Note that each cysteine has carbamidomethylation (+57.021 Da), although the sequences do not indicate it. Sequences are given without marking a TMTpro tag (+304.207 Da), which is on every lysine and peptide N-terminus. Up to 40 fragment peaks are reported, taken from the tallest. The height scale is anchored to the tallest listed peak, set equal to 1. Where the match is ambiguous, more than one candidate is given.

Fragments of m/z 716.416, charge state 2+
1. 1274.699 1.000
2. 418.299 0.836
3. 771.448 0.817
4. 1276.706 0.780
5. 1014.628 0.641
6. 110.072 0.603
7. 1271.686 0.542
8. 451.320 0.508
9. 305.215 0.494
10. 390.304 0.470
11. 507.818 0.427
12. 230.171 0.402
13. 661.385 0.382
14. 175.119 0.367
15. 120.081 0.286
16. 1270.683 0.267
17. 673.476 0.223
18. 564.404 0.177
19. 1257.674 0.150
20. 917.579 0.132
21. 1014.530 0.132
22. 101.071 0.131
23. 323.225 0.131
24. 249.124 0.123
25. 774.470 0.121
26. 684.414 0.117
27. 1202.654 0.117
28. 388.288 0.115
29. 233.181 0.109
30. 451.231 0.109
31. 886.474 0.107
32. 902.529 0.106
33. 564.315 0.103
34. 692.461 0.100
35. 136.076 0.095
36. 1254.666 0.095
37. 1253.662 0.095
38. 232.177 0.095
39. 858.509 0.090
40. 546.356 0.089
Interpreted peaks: 418.30 = b1 | 771.45 = y6 | 305.22 = tag ion | 390.30 = a1 | 661.39 = b3 | 175.12 = y1 | 1014.53 = y8 | 101.07 = imm Q | 774.47 = b4 | 886.47 = y7 | 902.53 = b5 | 546.36 = b2
Possible identities:
1) LQDLQQQVR 99%
Calculated mass: 1430.8166 Da
Intensity explained: 35%
Bonds covered: 6 of 8
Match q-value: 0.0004
Taxon: Homo sapiens

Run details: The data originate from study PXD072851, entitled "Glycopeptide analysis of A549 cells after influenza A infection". Sample conditions: organism: Homo sapiens; influenza A virus; strain: A549; material: cells; fraction: F13. Digestion: trypsin. Fragmentation: HCD.